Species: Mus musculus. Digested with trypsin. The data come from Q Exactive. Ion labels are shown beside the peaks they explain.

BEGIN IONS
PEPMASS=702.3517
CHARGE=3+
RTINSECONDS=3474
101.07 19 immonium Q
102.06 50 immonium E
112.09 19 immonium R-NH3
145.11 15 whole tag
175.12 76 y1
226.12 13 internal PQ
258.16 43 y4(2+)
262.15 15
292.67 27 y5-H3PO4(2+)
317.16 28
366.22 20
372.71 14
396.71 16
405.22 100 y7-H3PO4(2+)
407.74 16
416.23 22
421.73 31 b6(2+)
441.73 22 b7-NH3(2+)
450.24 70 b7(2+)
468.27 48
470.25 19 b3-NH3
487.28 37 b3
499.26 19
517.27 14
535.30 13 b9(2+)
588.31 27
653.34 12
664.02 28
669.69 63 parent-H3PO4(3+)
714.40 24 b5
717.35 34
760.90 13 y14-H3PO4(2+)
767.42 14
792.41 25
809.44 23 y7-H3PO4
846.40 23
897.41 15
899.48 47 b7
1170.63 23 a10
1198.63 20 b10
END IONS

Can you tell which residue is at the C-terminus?
Arginine (R)

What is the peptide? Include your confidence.
[+144.1021]-RADLNQGIGEPQS[+79.9663]PSRR - highly likely / [+144.1021]-RADLNQGIGEPQSPS[+79.9663]RR - less likely
Localization is not certain.